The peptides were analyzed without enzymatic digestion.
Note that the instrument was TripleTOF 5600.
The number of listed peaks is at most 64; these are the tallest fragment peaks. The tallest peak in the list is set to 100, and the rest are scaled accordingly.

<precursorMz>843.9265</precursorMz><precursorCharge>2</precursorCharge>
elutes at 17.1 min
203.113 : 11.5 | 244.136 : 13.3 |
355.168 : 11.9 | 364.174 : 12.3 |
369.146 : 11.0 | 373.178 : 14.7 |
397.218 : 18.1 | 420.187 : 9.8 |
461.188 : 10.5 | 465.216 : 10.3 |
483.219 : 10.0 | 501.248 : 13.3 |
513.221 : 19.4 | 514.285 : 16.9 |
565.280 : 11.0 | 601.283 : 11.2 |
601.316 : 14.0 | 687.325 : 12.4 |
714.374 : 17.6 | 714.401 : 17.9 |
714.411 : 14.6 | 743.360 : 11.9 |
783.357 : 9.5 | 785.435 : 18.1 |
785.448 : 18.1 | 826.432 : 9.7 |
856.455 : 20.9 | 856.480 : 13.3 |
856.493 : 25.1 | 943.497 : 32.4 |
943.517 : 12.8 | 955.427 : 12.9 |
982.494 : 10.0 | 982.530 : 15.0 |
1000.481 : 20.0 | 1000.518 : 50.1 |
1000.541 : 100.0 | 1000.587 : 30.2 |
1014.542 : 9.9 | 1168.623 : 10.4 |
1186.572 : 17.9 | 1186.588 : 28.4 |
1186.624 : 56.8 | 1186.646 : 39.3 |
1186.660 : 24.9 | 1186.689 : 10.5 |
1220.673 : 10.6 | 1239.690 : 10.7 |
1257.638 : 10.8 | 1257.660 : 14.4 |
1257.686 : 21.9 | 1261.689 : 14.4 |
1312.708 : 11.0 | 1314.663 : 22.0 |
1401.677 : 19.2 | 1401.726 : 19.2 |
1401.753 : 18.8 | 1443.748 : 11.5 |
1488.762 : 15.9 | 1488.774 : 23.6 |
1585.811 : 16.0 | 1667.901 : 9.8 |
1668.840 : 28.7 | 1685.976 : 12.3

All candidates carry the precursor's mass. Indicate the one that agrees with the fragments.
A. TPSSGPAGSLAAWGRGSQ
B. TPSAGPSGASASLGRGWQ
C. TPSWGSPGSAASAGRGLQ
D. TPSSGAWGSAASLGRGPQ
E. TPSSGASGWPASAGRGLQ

The peptide is TPSSGAWGSAASLGRGPQ (D).

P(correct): 99%
Peak annotations: 244.136 -> y2, 355.168 -> b4-H2O, 373.178 -> b4, 483.219 -> b6-H2O, 501.248 -> b6, 514.285 -> y5, 687.325 -> b7, 714.401 -> y7, 785.435 -> y8, 856.455 -> y9, 943.497 -> y10, 955.427 -> b11-H2O, 982.494 -> y11-H2O, 1000.518 -> y11, 1168.623 -> y12-H2O, 1186.588 -> y12, 1239.690 -> y13-H2O, 1257.638 -> y13, 1314.663 -> y14, 1401.677 -> y15, 1443.748 -> b16, 1488.762 -> y16, 1585.811 -> y17